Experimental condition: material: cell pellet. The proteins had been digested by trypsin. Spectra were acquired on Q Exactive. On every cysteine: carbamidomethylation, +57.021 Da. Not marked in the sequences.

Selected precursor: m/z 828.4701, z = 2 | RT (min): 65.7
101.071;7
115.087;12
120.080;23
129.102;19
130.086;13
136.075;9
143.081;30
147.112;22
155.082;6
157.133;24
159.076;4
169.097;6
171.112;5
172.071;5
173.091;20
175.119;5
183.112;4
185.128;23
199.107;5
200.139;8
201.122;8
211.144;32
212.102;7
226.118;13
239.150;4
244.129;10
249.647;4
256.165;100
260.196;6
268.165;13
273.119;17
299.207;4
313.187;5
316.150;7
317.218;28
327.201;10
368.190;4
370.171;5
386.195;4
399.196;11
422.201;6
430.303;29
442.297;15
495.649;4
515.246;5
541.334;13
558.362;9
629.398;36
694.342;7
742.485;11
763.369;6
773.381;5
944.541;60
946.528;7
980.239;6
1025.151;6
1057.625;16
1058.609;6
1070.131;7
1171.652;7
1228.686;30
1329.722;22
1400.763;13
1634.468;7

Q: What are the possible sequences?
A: AALATGNIDSLAQLGLK (99%)

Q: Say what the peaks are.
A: Imm-Q at 101.071, a2 at 115.087, y1-H2O at 129.102, y1-NH3 at 130.086, b2 at 143.081, y1 at 147.112, int. AT-H2O at 155.082, int. AL-CO at 157.133, int. TG at 159.076, int. LG at 171.112, int. GN at 172.071, int. AT at 173.091, int. SL-H2O at 183.112, int. AL at 185.128, int. SL at 201.122, b3 at 256.165, y2 at 260.196, int. TGN at 273.119, y3-H2O at 299.207, int. LAQ at 313.187, int. IDS at 316.150, y3 at 317.218, b4 at 327.201, y4 at 430.303, y5-NH3 at 541.334, y5 at 558.362, y6 at 629.398, y7 at 742.485, y9 at 944.541, y10 at 1057.625, y11 at 1171.652, y12 at 1228.686, y13 at 1329.722, y14 at 1400.763

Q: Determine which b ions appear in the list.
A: b2, b3 and b4.